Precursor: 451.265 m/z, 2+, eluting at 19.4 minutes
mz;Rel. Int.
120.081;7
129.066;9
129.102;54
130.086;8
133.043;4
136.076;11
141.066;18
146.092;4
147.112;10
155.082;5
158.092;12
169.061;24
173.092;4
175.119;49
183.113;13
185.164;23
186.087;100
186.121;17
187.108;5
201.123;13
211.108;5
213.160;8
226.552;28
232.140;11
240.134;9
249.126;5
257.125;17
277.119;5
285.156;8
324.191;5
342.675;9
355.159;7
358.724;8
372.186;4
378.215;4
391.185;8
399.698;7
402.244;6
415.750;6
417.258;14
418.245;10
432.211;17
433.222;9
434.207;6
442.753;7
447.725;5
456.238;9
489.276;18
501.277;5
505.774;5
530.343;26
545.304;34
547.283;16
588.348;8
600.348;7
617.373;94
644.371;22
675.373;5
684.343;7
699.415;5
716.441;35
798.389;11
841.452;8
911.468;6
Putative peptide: ANVSINRK, probability 0.99
Modifications: none
Molecular formula: C37H68N14O12
Calculated mass: 900.5141 Da
Explained intensity: 50%
Protein's organism: Fervidobacterium pennivorans
Neutral mass: 900.515 Da
Termini: one end was not made by the enzyme
Annotated peaks:
129.102 → y(1)-H2O
130.086 → y(1)-NH3
147.112 → y(1)
158.092 → a(2)
169.061 → b(2)-NH3
183.113 → internal SI-H2O
186.087 → b(2)
187.108 → internal VS
201.123 → internal SI
285.156 → b(3)
355.159 → b(4)-NH3
358.724 → y(6)++
372.186 → b(4)
378.215 → b(7)++
415.750 → y(7)++
417.258 → y(3)
442.753 → parent-NH3++
530.343 → y(4)
600.348 → y(5)-NH3
617.373 → y(5)
699.415 → y(6)-NH3
716.441 → y(6)

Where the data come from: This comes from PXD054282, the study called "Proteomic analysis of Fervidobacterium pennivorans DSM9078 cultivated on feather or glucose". Biological source: Fervidobacterium pennivorans DSM 9078. Sample details: strain: DSM 9078; genome: CP003260. The sample was digested using trypsin. The instrument was Orbitrap Exploris 480.